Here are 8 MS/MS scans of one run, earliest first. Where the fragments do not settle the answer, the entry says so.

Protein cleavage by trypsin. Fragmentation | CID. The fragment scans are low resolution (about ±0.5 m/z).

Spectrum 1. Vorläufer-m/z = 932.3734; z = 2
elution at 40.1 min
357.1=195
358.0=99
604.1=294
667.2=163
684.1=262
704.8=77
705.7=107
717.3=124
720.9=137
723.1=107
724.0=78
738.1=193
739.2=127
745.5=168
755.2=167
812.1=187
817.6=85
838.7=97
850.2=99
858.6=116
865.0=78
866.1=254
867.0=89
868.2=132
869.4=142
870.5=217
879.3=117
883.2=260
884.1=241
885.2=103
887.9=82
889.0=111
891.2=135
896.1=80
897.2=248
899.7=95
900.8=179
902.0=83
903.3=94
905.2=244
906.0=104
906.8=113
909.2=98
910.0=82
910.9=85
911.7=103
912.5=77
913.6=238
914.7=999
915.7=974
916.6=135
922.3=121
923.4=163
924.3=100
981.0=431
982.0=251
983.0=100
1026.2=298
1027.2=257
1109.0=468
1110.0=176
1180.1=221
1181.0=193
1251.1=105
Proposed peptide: LNALNSAAGADDDEEDDE - 0.90
Chemical formula: C72H110N20O38; Mass error: +1.7 ppm; Explained intensity: 30%; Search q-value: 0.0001; Observed mass: 1862.732 Da
Interpreted peaks:
357.1=195 <unassigned>
358.0=99 <unassigned>
604.1=294 <unassigned>
667.2=163 <b7-NH3>
684.1=262 <b7>
704.8=77 <unassigned>
705.7=107 <unassigned>
717.3=124 <unassigned>
720.9=137 <unassigned>
723.1=107 <unassigned>
724.0=78 <unassigned>
738.1=193 <b8-NH3>
739.2=127 <unassigned>
745.5=168 <unassigned>
755.2=167 <b8>
812.1=187 <b9>
817.6=85 <unassigned>
838.7=97 <unassigned>
850.2=99 <unassigned>
858.6=116 <unassigned>
865.0=78 <b10-H2O>
866.1=254 <y7>
867.0=89 <y7 isotope>
868.2=132 <unassigned>
869.4=142 <unassigned>
870.5=217 <unassigned>
879.3=117 <unassigned>
883.2=260 <b10>
884.1=241 <unassigned>
885.2=103 <unassigned>
887.9=82 <unassigned>
889.0=111 <unassigned>
891.2=135 <unassigned>
896.1=80 <unassigned>
897.2=248 <unassigned>
899.7=95 <unassigned>
900.8=179 <unassigned>
902.0=83 <unassigned>
903.3=94 <unassigned>
905.2=244 <unassigned>
906.0=104 <unassigned>
906.8=113 <unassigned>
909.2=98 <unassigned>
910.0=82 <unassigned>
910.9=85 <unassigned>
911.7=103 <unassigned>
912.5=77 <unassigned>
913.6=238 <unassigned>
914.7=999 <unassigned>
915.7=974 <unassigned>
916.6=135 <unassigned>
922.3=121 <unassigned>
923.4=163 <unassigned>
924.3=100 <unassigned>
981.0=431 <y8>
982.0=251 <y8 isotope>
983.0=100 <unassigned>
1026.2=298 <unassigned>
1027.2=257 <unassigned>
1109.0=468 <y10>
1110.0=176 <y10 isotope>
1180.1=221 <y11>
1181.0=193 <y11 isotope>
1251.1=105 <y12>

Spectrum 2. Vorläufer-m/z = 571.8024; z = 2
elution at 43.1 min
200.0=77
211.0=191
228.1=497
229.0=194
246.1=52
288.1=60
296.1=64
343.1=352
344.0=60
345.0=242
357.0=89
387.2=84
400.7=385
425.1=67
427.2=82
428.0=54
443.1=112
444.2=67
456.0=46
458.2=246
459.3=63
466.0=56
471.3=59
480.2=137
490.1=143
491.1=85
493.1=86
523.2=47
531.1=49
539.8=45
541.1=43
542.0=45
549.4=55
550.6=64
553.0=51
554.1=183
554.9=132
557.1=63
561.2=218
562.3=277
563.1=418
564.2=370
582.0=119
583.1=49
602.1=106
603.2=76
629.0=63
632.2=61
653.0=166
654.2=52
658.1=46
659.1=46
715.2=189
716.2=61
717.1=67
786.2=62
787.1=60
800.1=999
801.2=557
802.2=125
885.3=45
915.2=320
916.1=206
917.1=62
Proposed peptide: NLDPAAAPFAR - 0.98
Chemical formula: C51H79N15O15; Mass error: +2.0 ppm; Explained intensity: 51%; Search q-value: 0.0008; Observed mass: 1141.590 Da
Interpreted peaks:
200.0=77 <a2>
211.0=191 <b2-NH3>
228.1=497 <b2>
229.0=194 <unassigned>
246.1=52 <y2>
288.1=60 <unassigned>
296.1=64 <unassigned>
343.1=352 <b3>
344.0=60 <unassigned>
345.0=242 <unassigned>
357.0=89 <unassigned>
387.2=84 <unassigned>
400.7=385 <y8++>
425.1=67 <unassigned>
427.2=82 <unassigned>
428.0=54 <unassigned>
443.1=112 <unassigned>
444.2=67 <unassigned>
456.0=46 <unassigned>
458.2=246 <y9++>
459.3=63 <unassigned>
466.0=56 <unassigned>
471.3=59 <unassigned>
480.2=137 <unassigned>
490.1=143 <y4>
491.1=85 <unassigned>
493.1=86 <b5-H2O>
523.2=47 <unassigned>
531.1=49 <unassigned>
539.8=45 <unassigned>
541.1=43 <unassigned>
542.0=45 <unassigned>
549.4=55 <unassigned>
550.6=64 <unassigned>
553.0=51 <unassigned>
554.1=183 <unassigned>
554.9=132 <unassigned>
557.1=63 <unassigned>
561.2=218 <y5>
562.3=277 <unassigned>
563.1=418 <unassigned>
564.2=370 <unassigned>
582.0=119 <b6>
583.1=49 <b6 isotope>
602.1=106 <unassigned>
603.2=76 <unassigned>
629.0=63 <unassigned>
632.2=61 <y6>
653.0=166 <b7>
654.2=52 <unassigned>
658.1=46 <unassigned>
659.1=46 <unassigned>
715.2=189 <unassigned>
716.2=61 <unassigned>
717.1=67 <unassigned>
786.2=62 <unassigned>
787.1=60 <unassigned>
800.1=999 <y8>
801.2=557 <y8 isotope>
802.2=125 <unassigned>
885.3=45 <unassigned>
915.2=320 <y9>
916.1=206 <y9 isotope>
917.1=62 <unassigned>

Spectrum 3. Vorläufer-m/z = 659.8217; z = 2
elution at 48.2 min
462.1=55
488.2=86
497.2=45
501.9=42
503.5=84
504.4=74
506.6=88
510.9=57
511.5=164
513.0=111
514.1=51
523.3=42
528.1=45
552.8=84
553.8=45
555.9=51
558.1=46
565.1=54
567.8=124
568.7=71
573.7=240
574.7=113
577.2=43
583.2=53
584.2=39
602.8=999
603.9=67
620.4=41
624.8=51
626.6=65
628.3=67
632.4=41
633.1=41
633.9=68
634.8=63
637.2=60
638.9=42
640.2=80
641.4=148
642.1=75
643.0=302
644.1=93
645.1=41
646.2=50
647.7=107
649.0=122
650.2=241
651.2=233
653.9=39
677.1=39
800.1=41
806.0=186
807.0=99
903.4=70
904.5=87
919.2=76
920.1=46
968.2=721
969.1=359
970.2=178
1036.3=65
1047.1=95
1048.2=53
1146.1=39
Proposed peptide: TAVQIYSDYMK - 0.98
Chemical formula: C59H91N13O19S; Mass error: +1.0 ppm; Explained intensity: 19%; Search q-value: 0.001; Observed mass: 1317.629 Da
Interpreted peaks:
462.1=55 <unassigned>
488.2=86 <unassigned>
497.2=45 <unassigned>
501.9=42 <unassigned>
503.5=84 <unassigned>
504.4=74 <unassigned>
506.6=88 <unassigned>
510.9=57 <unassigned>
511.5=164 <unassigned>
513.0=111 <b5>
514.1=51 <b5 isotope>
523.3=42 <unassigned>
528.1=45 <unassigned>
552.8=84 <unassigned>
553.8=45 <unassigned>
555.9=51 <y4>
558.1=46 <unassigned>
565.1=54 <unassigned>
567.8=124 <unassigned>
568.7=71 <unassigned>
573.7=240 <y9++>
574.7=113 <unassigned>
577.2=43 <unassigned>
583.2=53 <unassigned>
584.2=39 <unassigned>
602.8=999 <unassigned>
603.9=67 <unassigned>
620.4=41 <unassigned>
624.8=51 <unassigned>
626.6=65 <unassigned>
628.3=67 <unassigned>
632.4=41 <unassigned>
633.1=41 <unassigned>
633.9=68 <unassigned>
634.8=63 <unassigned>
637.2=60 <unassigned>
638.9=42 <unassigned>
640.2=80 <unassigned>
641.4=148 <unassigned>
642.1=75 <unassigned>
643.0=302 <y5>
644.1=93 <y5 isotope>
645.1=41 <unassigned>
646.2=50 <unassigned>
647.7=107 <unassigned>
649.0=122 <unassigned>
650.2=241 <unassigned>
651.2=233 <unassigned>
653.9=39 <unassigned>
677.1=39 <unassigned>
800.1=41 <unassigned>
806.0=186 <y6>
807.0=99 <y6 isotope>
903.4=70 <unassigned>
904.5=87 <unassigned>
919.2=76 <y7>
920.1=46 <y7 isotope>
968.2=721 <unassigned>
969.1=359 <unassigned>
970.2=178 <unassigned>
1036.3=65 <unassigned>
1047.1=95 <y8>
1048.2=53 <y8 isotope>
1146.1=39 <unassigned>

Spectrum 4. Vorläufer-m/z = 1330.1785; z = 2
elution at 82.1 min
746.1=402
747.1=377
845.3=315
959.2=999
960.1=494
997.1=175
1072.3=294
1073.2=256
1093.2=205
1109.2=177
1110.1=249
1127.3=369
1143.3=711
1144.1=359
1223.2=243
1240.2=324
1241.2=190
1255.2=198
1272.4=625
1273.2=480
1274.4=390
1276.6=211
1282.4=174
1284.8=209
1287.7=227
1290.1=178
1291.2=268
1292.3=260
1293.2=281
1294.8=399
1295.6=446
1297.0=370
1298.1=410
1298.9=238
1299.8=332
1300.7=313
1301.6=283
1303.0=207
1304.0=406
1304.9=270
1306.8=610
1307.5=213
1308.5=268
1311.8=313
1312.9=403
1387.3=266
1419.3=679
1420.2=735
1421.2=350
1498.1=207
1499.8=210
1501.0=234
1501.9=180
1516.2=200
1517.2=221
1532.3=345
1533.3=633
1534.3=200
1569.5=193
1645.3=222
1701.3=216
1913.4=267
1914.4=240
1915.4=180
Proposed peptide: IIETAGDNEALLFEALNVNDEIQK - 0.80 / IIETAGDNEALLFEALNINDEVQK - 0.05
Another sequence also explains some of the peaks.
Observed mass: 2658.342 Da
Interpreted peaks for the leading candidate:
746.1=402 <y6>
747.1=377 <unassigned>
845.3=315 <y7>
959.2=999 <y8>
960.1=494 <y8 isotope>
997.1=175 <b10-NH3>
1072.3=294 <y9>
1073.2=256 <unassigned>
1093.2=205 <unassigned>
1109.2=177 <b11-H2O>
1110.1=249 <b11-NH3>
1127.3=369 <b11>
1143.3=711 <y10>
1144.1=359 <y10 isotope>
1223.2=243 <unassigned>
1240.2=324 <b12>
1241.2=190 <b12 isotope>
1255.2=198 <unassigned>
1272.4=625 <y11>
1273.2=480 <y11 isotope>
1274.4=390 <unassigned>
1276.6=211 <unassigned>
1282.4=174 <unassigned>
1284.8=209 <unassigned>
1287.7=227 <unassigned>
1290.1=178 <unassigned>
1291.2=268 <unassigned>
1292.3=260 <unassigned>
1293.2=281 <unassigned>
1294.8=399 <unassigned>
1295.6=446 <unassigned>
1297.0=370 <unassigned>
1298.1=410 <unassigned>
1298.9=238 <unassigned>
1299.8=332 <unassigned>
1300.7=313 <unassigned>
1301.6=283 <unassigned>
1303.0=207 <unassigned>
1304.0=406 <unassigned>
1304.9=270 <unassigned>
1306.8=610 <unassigned>
1307.5=213 <unassigned>
1308.5=268 <unassigned>
1311.8=313 <unassigned>
1312.9=403 <unassigned>
1387.3=266 <b13>
1419.3=679 <y12>
1420.2=735 <y12 isotope>
1421.2=350 <unassigned>
1498.1=207 <unassigned>
1499.8=210 <unassigned>
1501.0=234 <unassigned>
1501.9=180 <unassigned>
1516.2=200 <unassigned>
1517.2=221 <unassigned>
1532.3=345 <y13>
1533.3=633 <unassigned>
1534.3=200 <unassigned>
1569.5=193 <b15-H2O>
1645.3=222 <unassigned>
1701.3=216 <unassigned>
1913.4=267 <unassigned>
1914.4=240 <unassigned>
1915.4=180 <unassigned>

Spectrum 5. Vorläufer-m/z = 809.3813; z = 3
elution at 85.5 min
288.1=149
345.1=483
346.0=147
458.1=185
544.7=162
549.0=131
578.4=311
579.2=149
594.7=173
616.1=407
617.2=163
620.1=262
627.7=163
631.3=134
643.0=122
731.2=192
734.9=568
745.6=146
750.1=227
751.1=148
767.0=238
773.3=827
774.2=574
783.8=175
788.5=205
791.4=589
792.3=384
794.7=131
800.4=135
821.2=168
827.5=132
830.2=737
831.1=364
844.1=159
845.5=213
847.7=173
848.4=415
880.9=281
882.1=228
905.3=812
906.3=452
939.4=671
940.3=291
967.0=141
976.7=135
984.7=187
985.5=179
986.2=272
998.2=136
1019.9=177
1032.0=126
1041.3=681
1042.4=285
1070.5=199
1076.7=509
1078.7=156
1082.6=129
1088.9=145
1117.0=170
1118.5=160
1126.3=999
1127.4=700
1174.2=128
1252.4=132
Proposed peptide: ANEYASMNPNFVGC(+57.02)VENALGIR - 0.90
Chemical formula: C103H160N30O34S2; Mass error: +2.7 ppm; Explained intensity: 34%; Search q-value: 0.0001; Observed mass: 2425.122 Da
Interpreted peaks:
288.1=149 <y2>
345.1=483 <y3>
346.0=147 <unassigned>
458.1=185 <y4>
544.7=162 <y10++>
549.0=131 <b5>
578.4=311 <unassigned>
579.2=149 <unassigned>
594.7=173 <unassigned>
616.1=407 <unassigned>
617.2=163 <unassigned>
620.1=262 <b11++>
627.7=163 <unassigned>
631.3=134 <unassigned>
643.0=122 <y6>
731.2=192 <unassigned>
734.9=568 <unassigned>
745.6=146 <unassigned>
750.1=227 <unassigned>
751.1=148 <unassigned>
767.0=238 <b7>
773.3=827 <y14++>
774.2=574 <unassigned>
783.8=175 <unassigned>
788.5=205 <unassigned>
791.4=589 <unassigned>
792.3=384 <unassigned>
794.7=131 <unassigned>
800.4=135 <unassigned>
821.2=168 <unassigned>
827.5=132 <b15++>
830.2=737 <y15++>
831.1=364 <unassigned>
844.1=159 <unassigned>
845.5=213 <unassigned>
847.7=173 <unassigned>
848.4=415 <unassigned>
880.9=281 <b8>
882.1=228 <unassigned>
905.3=812 <unassigned>
906.3=452 <unassigned>
939.4=671 <y17++>
940.3=291 <unassigned>
967.0=141 <unassigned>
976.7=135 <unassigned>
984.7=187 <b18++>
985.5=179 <unassigned>
986.2=272 <unassigned>
998.2=136 <unassigned>
1019.9=177 <unassigned>
1032.0=126 <unassigned>
1041.3=681 <b19++>
1042.4=285 <unassigned>
1070.5=199 <unassigned>
1076.7=509 <unassigned>
1078.7=156 <unassigned>
1082.6=129 <unassigned>
1088.9=145 <unassigned>
1117.0=170 <unassigned>
1118.5=160 <unassigned>
1126.3=999 <b21++>
1127.4=700 <unassigned>
1174.2=128 <unassigned>
1252.4=132 <unassigned>

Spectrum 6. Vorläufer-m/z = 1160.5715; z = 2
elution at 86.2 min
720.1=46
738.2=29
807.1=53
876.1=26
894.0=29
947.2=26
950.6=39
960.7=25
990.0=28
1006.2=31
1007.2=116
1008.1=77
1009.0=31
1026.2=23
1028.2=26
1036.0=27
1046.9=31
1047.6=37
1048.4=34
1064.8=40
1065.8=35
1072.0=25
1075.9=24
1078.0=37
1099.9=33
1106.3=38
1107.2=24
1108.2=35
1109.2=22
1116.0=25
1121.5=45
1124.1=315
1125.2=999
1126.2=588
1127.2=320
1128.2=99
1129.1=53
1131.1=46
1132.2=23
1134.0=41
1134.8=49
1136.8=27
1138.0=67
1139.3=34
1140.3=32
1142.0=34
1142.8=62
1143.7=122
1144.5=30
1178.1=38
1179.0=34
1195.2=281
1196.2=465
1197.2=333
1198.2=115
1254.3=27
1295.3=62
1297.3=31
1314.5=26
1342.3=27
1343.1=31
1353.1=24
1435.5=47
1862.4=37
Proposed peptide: (+42.01)-M(+15.99)LGVFNSSMVAPPEELVAAGSR - 0.90
Chemical formula: C100H162N26O33S2; Mass error: +2.0 ppm; Explained intensity: 60%; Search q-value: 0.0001; Observed mass: 2319.128 Da
Interpreted peaks:
720.1=46 <b6>
738.2=29 <unassigned>
807.1=53 <b7>
876.1=26 <b8-H2O>
894.0=29 <b8>
947.2=26 <unassigned>
950.6=39 <unassigned>
960.7=25 <unassigned>
990.0=28 <unassigned>
1006.2=31 <unassigned>
1007.2=116 <b9-H2O>
1008.1=77 <unassigned>
1009.0=31 <unassigned>
1026.2=23 <unassigned>
1028.2=26 <y10>
1036.0=27 <unassigned>
1046.9=31 <unassigned>
1047.6=37 <unassigned>
1048.4=34 <unassigned>
1064.8=40 <unassigned>
1065.8=35 <unassigned>
1072.0=25 <unassigned>
1075.9=24 <unassigned>
1078.0=37 <unassigned>
1099.9=33 <unassigned>
1106.3=38 <unassigned>
1107.2=24 <unassigned>
1108.2=35 <y11-NH3>
1109.2=22 <y11-NH3 isotope>
1116.0=25 <unassigned>
1121.5=45 <unassigned>
1124.1=315 <b10>
1125.2=999 <y11>
1126.2=588 <y11 isotope>
1127.2=320 <unassigned>
1128.2=99 <unassigned>
1129.1=53 <unassigned>
1131.1=46 <unassigned>
1132.2=23 <unassigned>
1134.0=41 <unassigned>
1134.8=49 <unassigned>
1136.8=27 <unassigned>
1138.0=67 <unassigned>
1139.3=34 <unassigned>
1140.3=32 <unassigned>
1142.0=34 <unassigned>
1142.8=62 <unassigned>
1143.7=122 <unassigned>
1144.5=30 <unassigned>
1178.1=38 <unassigned>
1179.0=34 <unassigned>
1195.2=281 <b11>
1196.2=465 <y12>
1197.2=333 <y12 isotope>
1198.2=115 <unassigned>
1254.3=27 <unassigned>
1295.3=62 <y13>
1297.3=31 <unassigned>
1314.5=26 <unassigned>
1342.3=27 <unassigned>
1343.1=31 <unassigned>
1353.1=24 <unassigned>
1435.5=47 <unassigned>
1862.4=37 <unassigned>

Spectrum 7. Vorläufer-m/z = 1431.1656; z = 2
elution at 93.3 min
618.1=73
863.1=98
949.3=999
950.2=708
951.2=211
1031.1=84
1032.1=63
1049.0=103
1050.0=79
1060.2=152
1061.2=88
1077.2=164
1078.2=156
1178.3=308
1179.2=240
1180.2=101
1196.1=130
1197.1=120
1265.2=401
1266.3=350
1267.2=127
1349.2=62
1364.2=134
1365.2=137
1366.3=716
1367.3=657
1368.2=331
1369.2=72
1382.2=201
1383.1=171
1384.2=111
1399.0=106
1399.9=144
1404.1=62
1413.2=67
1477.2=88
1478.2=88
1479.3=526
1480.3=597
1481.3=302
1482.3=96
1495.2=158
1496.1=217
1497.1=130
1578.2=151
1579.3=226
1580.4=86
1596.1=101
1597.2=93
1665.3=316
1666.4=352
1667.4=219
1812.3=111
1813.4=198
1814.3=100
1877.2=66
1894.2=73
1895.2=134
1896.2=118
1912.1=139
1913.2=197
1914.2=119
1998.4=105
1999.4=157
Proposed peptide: M(+15.99)ADDDGLEWFSVITSTQPSFTELAGK - 0.90
Chemical formula: C126H189N29O45S; Mass error: +1.9 ppm; Explained intensity: 50%; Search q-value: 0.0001; Observed mass: 2860.317 Da
Interpreted peaks:
618.1=73 <y6>
863.1=98 <b8>
949.3=999 <y9>
950.2=708 <y9 isotope>
951.2=211 <unassigned>
1031.1=84 <b9-H2O>
1032.1=63 <b9-H2O isotope>
1049.0=103 <b9>
1050.0=79 <b9 isotope>
1060.2=152 <y10-NH3>
1061.2=88 <y10-NH3 isotope>
1077.2=164 <y10>
1078.2=156 <unassigned>
1178.3=308 <y11>
1179.2=240 <y11 isotope>
1180.2=101 <unassigned>
1196.1=130 <b10>
1197.1=120 <b10 isotope>
1265.2=401 <y12 or b11-H2O>
1266.3=350 <unassigned>
1267.2=127 <unassigned>
1349.2=62 <unassigned>
1364.2=134 <b12-H2O>
1365.2=137 <unassigned>
1366.3=716 <y13>
1367.3=657 <y13 isotope>
1368.2=331 <unassigned>
1369.2=72 <unassigned>
1382.2=201 <b12>
1383.1=171 <b12 isotope>
1384.2=111 <unassigned>
1399.0=106 <unassigned>
1399.9=144 <unassigned>
1404.1=62 <unassigned>
1413.2=67 <unassigned>
1477.2=88 <b13-H2O>
1478.2=88 <unassigned>
1479.3=526 <y14>
1480.3=597 <unassigned>
1481.3=302 <unassigned>
1482.3=96 <unassigned>
1495.2=158 <b13>
1496.1=217 <unassigned>
1497.1=130 <unassigned>
1578.2=151 <unassigned>
1579.3=226 <unassigned>
1580.4=86 <unassigned>
1596.1=101 <unassigned>
1597.2=93 <unassigned>
1665.3=316 <unassigned>
1666.4=352 <unassigned>
1667.4=219 <unassigned>
1812.3=111 <unassigned>
1813.4=198 <unassigned>
1814.3=100 <unassigned>
1877.2=66 <unassigned>
1894.2=73 <unassigned>
1895.2=134 <unassigned>
1896.2=118 <unassigned>
1912.1=139 <unassigned>
1913.2=197 <unassigned>
1914.2=119 <unassigned>
1998.4=105 <unassigned>
1999.4=157 <unassigned>

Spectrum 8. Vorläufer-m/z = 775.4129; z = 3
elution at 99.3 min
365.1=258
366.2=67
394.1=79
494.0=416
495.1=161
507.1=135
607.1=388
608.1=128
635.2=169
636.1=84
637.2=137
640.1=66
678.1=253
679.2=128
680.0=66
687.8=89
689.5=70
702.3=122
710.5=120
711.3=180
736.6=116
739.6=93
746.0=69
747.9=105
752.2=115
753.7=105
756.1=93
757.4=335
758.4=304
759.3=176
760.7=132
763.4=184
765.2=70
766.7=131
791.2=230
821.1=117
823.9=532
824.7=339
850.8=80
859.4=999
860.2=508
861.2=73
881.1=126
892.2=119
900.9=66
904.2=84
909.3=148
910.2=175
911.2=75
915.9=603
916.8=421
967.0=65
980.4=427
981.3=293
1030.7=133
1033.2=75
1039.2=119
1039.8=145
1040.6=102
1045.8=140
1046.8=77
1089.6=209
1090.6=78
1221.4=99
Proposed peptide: FVFLGAGEAGTGIAELIALEMSK - 0.99
Chemical formula: C106H170N24O32S; Mass error: +1.5 ppm; Explained intensity: 53%; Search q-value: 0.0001; Observed mass: 2323.217 Da
Interpreted peaks:
365.1=258 <y3>
366.2=67 <unassigned>
394.1=79 <b3>
494.0=416 <y4>
495.1=161 <y4 isotope>
507.1=135 <b4>
607.1=388 <y5>
608.1=128 <y5 isotope>
635.2=169 <b6>
636.1=84 <b6 isotope>
637.2=137 <unassigned>
640.1=66 <unassigned>
678.1=253 <y6>
679.2=128 <y6 isotope>
680.0=66 <unassigned>
687.8=89 <unassigned>
689.5=70 <unassigned>
702.3=122 <unassigned>
710.5=120 <unassigned>
711.3=180 <unassigned>
736.6=116 <unassigned>
739.6=93 <unassigned>
746.0=69 <unassigned>
747.9=105 <unassigned>
752.2=115 <y15++>
753.7=105 <unassigned>
756.1=93 <unassigned>
757.4=335 <unassigned>
758.4=304 <unassigned>
759.3=176 <unassigned>
760.7=132 <unassigned>
763.4=184 <unassigned>
765.2=70 <unassigned>
766.7=131 <unassigned>
791.2=230 <y7>
821.1=117 <b8>
823.9=532 <b17++>
824.7=339 <unassigned>
850.8=80 <unassigned>
859.4=999 <b18++>
860.2=508 <unassigned>
861.2=73 <unassigned>
881.1=126 <y18++>
892.2=119 <b9>
900.9=66 <unassigned>
904.2=84 <y8>
909.3=148 <y19++>
910.2=175 <unassigned>
911.2=75 <unassigned>
915.9=603 <b19++>
916.8=421 <unassigned>
967.0=65 <unassigned>
980.4=427 <b20++>
981.3=293 <unassigned>
1030.7=133 <unassigned>
1033.2=75 <y9>
1039.2=119 <unassigned>
1039.8=145 <y21++>
1040.6=102 <unassigned>
1045.8=140 <b21++>
1046.8=77 <unassigned>
1089.6=209 <b22++>
1090.6=78 <unassigned>
1221.4=99 <unassigned>